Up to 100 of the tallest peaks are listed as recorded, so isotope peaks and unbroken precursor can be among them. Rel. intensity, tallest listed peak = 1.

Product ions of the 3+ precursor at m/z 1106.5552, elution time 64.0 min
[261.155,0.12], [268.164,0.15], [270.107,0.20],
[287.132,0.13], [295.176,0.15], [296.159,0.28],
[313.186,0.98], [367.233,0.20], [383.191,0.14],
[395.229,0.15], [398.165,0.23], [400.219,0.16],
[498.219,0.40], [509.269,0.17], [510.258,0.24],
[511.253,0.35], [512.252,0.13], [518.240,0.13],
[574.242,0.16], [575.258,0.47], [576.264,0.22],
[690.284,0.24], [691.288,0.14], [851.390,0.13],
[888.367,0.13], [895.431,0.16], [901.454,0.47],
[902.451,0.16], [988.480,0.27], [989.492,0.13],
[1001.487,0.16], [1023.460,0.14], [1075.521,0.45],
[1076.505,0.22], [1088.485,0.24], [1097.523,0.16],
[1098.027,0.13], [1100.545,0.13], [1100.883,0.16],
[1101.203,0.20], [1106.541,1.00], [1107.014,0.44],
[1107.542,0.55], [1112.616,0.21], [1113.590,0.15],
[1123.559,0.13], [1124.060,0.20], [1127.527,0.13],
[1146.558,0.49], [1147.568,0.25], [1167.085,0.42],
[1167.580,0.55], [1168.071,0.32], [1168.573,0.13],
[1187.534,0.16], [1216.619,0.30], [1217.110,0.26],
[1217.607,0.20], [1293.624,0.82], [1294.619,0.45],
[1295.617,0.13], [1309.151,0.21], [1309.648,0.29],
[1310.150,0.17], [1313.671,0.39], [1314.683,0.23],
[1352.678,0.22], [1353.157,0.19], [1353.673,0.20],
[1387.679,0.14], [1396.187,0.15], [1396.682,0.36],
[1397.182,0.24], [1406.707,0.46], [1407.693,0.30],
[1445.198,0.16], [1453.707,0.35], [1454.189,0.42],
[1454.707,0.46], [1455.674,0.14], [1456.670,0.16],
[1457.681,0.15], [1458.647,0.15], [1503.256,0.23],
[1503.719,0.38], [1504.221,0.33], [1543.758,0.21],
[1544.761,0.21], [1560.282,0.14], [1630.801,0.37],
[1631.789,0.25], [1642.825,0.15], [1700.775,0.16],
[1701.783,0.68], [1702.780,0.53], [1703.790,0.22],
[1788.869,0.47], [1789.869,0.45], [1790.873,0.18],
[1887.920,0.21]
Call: QAIVDSSGQVSSSALVSASHLFASSPEC(+57.02)AAVVR
How sure: 0.99
PTMs: carbamidomethylation on C28; Chemical formula: C140H229N41O50S; Intensity explained: 50%; Bond coverage: 18 of 32; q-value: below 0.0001; From protein: Gamma-coat protein (PTTT1_LOCUS44945, A0A8J9T4H5); Order not fixed by the main ion series: Q1-I3, G8-Q9, S12-L15, S17-A18, P26-R33
Matched peaks: 295.18: b3-H2O, 296.16: b3-NH3, 313.19: b3, 395.23: b4-NH3, 509.27: b5-H2O, 510.26: b5-NH3, 901.45: y8, 902.45: y8 iso1, 988.48: y9, 989.49: y9 iso1, 1075.52: y10, 1100.55: precursor-H2O+++, 1100.88: precursor-H2O+++ iso1, 1123.56: y22++, 1124.06: y22++ iso1, 1146.56: y11, 1147.57: y11 iso1, 1167.09: y23++, 1167.58: y23++ iso1, 1168.07: y23++ iso2, 1168.57: y23++ iso3, 1216.62: y24++, 1217.11: y24++ iso1, 1217.61: y24++ iso2, 1293.62: y12, 1294.62: y12 iso1, 1295.62: y12 iso2, 1309.15: y26++, 1309.65: y26++ iso1, 1310.15: y26++ iso2, 1352.68: y27++, 1387.68: y28-NH3++, 1396.19: y28++, 1396.68: y28++ iso1, 1397.18: y28++ iso2, 1406.71: y13, 1445.20: y29-NH3++, 1453.71: y29++, 1503.26: y30++, 1543.76: y14, 1544.76: y14 iso1, 1630.80: y15, 1788.87: y17, 1789.87: y17 iso1, 1790.87: y17 iso2, 1887.92: y18

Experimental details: Derived from Phaeodactylum tricornutum. Experimental condition: material: cells. Digestion: trypsin. Measured on Q Exactive Plus.